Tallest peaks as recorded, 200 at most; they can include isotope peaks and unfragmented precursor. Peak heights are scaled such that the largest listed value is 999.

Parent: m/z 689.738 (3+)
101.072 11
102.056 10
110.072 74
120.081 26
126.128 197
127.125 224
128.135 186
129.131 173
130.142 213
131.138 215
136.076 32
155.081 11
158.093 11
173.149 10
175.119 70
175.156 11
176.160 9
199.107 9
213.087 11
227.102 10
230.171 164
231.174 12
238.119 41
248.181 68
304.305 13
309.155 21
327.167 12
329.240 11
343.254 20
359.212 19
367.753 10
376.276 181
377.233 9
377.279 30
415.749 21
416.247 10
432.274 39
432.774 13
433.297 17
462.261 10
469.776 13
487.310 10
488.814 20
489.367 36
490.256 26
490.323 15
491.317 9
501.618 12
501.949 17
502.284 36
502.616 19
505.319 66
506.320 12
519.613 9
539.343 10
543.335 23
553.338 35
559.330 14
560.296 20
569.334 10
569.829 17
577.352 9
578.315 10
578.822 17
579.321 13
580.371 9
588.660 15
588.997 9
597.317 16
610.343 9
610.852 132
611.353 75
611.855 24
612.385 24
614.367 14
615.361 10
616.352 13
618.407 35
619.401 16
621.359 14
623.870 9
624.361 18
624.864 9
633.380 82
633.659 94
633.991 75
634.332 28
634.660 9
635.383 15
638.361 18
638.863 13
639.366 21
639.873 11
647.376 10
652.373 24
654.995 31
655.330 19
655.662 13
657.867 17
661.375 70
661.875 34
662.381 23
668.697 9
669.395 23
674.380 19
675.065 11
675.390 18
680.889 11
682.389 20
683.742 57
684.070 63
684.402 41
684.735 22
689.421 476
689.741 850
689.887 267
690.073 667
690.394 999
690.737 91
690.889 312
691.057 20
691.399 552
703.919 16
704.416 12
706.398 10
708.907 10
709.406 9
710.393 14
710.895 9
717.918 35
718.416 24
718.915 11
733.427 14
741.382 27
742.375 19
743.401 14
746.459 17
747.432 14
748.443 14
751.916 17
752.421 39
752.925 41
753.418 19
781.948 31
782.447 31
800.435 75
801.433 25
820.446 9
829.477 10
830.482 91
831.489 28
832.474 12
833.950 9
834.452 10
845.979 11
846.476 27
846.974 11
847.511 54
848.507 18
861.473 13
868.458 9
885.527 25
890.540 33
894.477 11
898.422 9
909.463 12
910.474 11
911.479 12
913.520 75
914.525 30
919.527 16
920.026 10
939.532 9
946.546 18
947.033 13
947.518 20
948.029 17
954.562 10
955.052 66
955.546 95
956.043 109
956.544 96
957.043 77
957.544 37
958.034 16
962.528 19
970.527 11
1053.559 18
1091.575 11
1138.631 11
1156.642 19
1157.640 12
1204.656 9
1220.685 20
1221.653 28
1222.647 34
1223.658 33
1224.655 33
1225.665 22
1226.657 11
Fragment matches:
* 101.072 = imm. Q
* 102.056 = imm. E
* 120.081 = imm. F
* 126.128 = tag reporter
* 127.125 = tag reporter
* 128.135 = tag reporter
* 129.131 = tag reporter
* 130.142 = tag reporter
* 131.138 = tag reporter
* 230.171 = tag ion
* 231.174 = tag ion 13C
* 367.753 = b2++
* 376.276 = y1+
* 377.279 = y1+ 13C
* 415.749 = y5-NH3++
* 416.247 = y5-NH3++ 13C
* 432.274 = b3++
* 432.774 = b3++ 13C
* 487.310 = y2-H2O+
* 488.814 = b4++
* 505.319 = y2+
* 506.320 = y2+ 13C
* 553.338 = b5++
* 610.852 = b6++
* 611.353 = b6++ 13C
* 611.855 = b6++ 13C2
* 615.361 = y3-H2O+
* 616.352 = y3-NH3+
* 633.380 = y3+
* 652.373 = b7-H2O++
* 661.375 = b7++
* 661.875 = b7++ 13C
* 662.381 = b7++ 13C2
* 689.741 = parent+++
* 690.073 = parent+++ 13C
* 708.907 = b8-H2O++
* 709.406 = b8-H2O++ 13C
* 717.918 = b8++
* 718.416 = b8++ 13C
* 718.915 = b8++ 13C2
* 746.459 = y4+
* 781.948 = b9++
* 782.447 = b9++ 13C
* 830.482 = y5-NH3+
* 831.489 = y5-NH3+ 13C
* 845.979 = y10++
* 846.476 = b10++
* 846.974 = b10++ 13C
* 847.511 = y5+
* 848.507 = y5+ 13C
* 962.528 = y6+
* 1091.575 = y7+
* 1204.656 = y8+
* 1220.685 = b6+
Sequence: (+229.16)-FK(+229.16)ELEDTIQEK(+229.16)
Match probability: 99%
Modified residues: a TMT 6/10/11-plex tag on the N-terminus, a TMT 6/10/11-plex tag on K2 and a TMT 6/10/11-plex tag on K11; Calculated monoisotopic mass: 2066.1868 Da; Share of listed intensity explained: 42%

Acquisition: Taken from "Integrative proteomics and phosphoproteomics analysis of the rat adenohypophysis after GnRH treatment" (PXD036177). Source organism: Rattus norvegicus. Experimental condition: material: adenohypophysis; multiplexed conditions: negative control and GnRH (gonadorelin) treated. Cleaved with trypsin. Instrument: Q Exactive HF, HCD.